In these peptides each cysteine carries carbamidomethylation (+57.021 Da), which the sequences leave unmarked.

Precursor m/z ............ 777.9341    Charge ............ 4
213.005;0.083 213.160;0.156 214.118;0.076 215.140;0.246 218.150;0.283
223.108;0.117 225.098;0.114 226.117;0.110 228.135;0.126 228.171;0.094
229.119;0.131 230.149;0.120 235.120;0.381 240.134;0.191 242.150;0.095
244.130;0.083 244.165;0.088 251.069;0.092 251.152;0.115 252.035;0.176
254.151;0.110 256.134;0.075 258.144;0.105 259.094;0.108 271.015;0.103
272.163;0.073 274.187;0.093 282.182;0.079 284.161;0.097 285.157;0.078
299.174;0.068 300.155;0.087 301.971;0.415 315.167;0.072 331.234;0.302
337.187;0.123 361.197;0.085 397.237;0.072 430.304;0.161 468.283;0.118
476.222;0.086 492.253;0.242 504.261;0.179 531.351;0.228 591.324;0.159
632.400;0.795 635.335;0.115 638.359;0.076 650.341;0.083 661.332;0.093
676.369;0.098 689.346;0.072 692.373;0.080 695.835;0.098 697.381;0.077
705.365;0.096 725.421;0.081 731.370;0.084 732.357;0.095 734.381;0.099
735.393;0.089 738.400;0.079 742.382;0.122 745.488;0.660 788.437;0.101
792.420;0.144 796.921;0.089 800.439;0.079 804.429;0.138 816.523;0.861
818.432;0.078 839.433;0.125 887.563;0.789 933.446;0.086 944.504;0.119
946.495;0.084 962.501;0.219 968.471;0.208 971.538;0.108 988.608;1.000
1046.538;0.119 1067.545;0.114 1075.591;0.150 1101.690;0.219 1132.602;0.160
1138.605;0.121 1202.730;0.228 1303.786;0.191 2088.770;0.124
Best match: (+27.99)-TKPHVNVGTIGHVDHGKTTLTAAITTVLAK (85%)
PTMs: formylation on the N-terminus; Theoretical neutral mass: 3107.7091 Da; Precursor error: -0.6 ppm; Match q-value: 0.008
Peak identities:
218.150 y2+ +AK
331.234 y3+ +L
430.304 y4+ +V
531.351 y5+ +T
632.400 y6+ +T
745.488 y7+ +I
816.523 y8+ +A
887.563 y9+ +A
988.608 y10+ +T
1101.690 y11+ +L
1202.730 y12+ +T
1303.786 y13+ +T
258.144 b2+ +(+27.99)-TK
492.253 b4+ +PH
591.324 b5+ +V
705.365 b6+ +N
804.429 b7+ +V
962.501 b9+ +GT
1075.591 b10+ +I
1132.602 b11+ +G
635.335 b12++ +H
742.382 b14++ +VD
839.433 b16++ +HG
240.134 b2-H2O+
337.187 b3-H2O+
944.504 b9-H2O+
676.369 b13-NH3++
1138.605 b22-NH3++
230.149 a2+
213.160 VL internal
214.118 VN internal
215.140 TI internal
226.117 TAA-H2O internal
235.120 PH internal
244.130 TAA internal
254.151 GTI-H2O internal
272.163 GTI internal

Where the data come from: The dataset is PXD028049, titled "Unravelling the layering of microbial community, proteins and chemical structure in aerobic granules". Sample conditions: organism: microbial community (aerobic granular sludge); extract: cation exchange resin layer extraction, protein. The digest was prepared with trypsin. Source instrument: Q Exactive HF.